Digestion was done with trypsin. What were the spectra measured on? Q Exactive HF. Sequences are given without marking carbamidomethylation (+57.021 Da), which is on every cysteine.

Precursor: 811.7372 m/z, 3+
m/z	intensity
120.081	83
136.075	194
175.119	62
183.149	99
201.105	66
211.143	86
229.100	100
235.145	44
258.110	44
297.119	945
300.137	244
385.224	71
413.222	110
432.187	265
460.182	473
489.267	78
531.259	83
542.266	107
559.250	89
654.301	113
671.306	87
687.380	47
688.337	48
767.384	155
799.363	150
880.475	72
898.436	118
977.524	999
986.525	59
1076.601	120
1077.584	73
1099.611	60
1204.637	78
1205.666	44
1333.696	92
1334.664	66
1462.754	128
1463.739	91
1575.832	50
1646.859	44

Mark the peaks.
Imm-Y (136.08), y1+ (175.12), int PI-CO (183.15), int PM-CO (201.11), int PI (211.14), int PM (229.10), int EQ (258.11), b3+ (297.12), int PMA (300.14), int PMAI (413.22), a4+ (432.19), b4+ (460.18), y8++ (489.27), a5+ (531.26), int PMAIE (542.27), b5+ (559.25), y5+ (654.30), int PMAIEE (671.31), y6+ (767.38), y7+ (880.48), y8+ (977.52), y9+ (1076.60), y10+ (1204.64), y11+ (1333.70), y12+ (1462.75), y13+ (1575.83), y14+ (1646.86)

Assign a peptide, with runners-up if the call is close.
[-17.0265]-QGQYVPMAIEEQVPIIYCGVR
Reliability: secure